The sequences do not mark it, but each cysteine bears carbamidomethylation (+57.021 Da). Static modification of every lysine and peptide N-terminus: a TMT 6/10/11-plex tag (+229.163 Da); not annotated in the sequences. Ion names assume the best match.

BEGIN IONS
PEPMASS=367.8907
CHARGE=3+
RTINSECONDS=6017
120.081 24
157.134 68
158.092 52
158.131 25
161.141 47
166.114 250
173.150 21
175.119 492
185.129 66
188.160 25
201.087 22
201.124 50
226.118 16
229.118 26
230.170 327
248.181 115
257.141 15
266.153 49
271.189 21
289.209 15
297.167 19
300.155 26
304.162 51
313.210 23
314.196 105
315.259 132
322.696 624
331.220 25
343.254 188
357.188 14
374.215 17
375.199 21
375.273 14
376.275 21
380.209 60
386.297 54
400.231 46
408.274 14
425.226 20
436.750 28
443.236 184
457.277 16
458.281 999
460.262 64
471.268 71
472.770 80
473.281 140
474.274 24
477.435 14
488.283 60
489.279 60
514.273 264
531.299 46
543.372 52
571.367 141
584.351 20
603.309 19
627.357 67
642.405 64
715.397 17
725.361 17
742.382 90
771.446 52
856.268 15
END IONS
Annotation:
175.119  y_1
331.220  y_2
166.114  y_2(2+)
460.262  y_3
531.299  y_4
266.153  y_4(2+)
322.696  y_5(2+)
380.209  y_6(2+)
343.254  b_1
458.281  b_2
571.367  b_3
642.405  b_4
771.446  b_5
158.092  y_1-NH3
313.210  y_2-H2O
314.196  y_2-NH3
443.236  y_3-NH3
514.273  y_4-NH3
627.357  y_5-NH3
742.382  y_6-NH3
315.259  a_1
543.372  a_3
157.134  internal-LA-CO
185.129  internal-LA
201.087  internal-AE
201.124  internal-DL-CO
229.118  internal-DL
300.155  internal-DLA
357.188  internal-AER
230.170  whole tag
Match: IDLAERR (confidence 0.99)
Calculated monoisotopic mass: 1100.6505 Da | Matched intensity: 80% | Backbone bonds with an ion: 6 of 6 | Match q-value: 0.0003 | Protein match: Ras-related protein Rab-30 (RAB30, Q15771) | Location: 124-130 | Organism: Homo sapiens | Measured neutral mass: 1100.650 Da

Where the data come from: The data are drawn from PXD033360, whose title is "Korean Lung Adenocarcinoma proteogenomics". Taxon: Homo sapiens. Digestion: trypsin. MS/MS on Q Exactive, fragmentation by HCD.